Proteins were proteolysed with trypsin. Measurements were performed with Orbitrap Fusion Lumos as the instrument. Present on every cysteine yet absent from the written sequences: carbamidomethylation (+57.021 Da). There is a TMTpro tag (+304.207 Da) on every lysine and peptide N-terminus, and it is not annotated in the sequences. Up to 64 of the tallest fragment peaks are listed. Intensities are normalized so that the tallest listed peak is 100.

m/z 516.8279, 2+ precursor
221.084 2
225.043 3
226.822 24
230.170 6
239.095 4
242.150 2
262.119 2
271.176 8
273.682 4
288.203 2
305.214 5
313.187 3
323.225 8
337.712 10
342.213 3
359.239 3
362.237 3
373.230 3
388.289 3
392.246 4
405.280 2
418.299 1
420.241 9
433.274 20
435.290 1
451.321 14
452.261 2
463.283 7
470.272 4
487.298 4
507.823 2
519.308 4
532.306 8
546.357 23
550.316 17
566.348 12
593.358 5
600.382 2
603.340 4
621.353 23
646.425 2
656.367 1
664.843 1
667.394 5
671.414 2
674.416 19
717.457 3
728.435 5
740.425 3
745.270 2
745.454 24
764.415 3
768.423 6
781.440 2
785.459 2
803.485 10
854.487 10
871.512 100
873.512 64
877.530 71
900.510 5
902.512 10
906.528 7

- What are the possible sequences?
  GAIQALR - 98%

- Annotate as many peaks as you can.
  * 288.203 = y(2)
* 359.239 = y(3)
* 487.298 = y(4)
* 600.382 = y(5)
* 671.414 = y(6)
* 362.237 = b(1)
* 433.274 = b(2)
* 546.357 = b(3)
* 674.416 = b(4)
* 745.454 = b(5)
* 271.176 = y(2)-NH3
* 342.213 = y(3)-NH3
* 470.272 = y(4)-NH3
* 728.435 = b(5)-NH3
* 405.280 = a(2)
* 646.425 = a(4)
* 717.457 = a(5)
* 507.823 = precursor-H2O++
* 313.187 = int AIQ
* 305.214 = tag ion
Likely also present: SASAFNTDK, charge 3, m/z 516.96; its peaks: y(1) 451.321, b(2) 463.283, b(3) 550.316, y(2) 566.348, b(4) 621.353, y(3) 667.394, b(5) 768.423, y(4) 781.440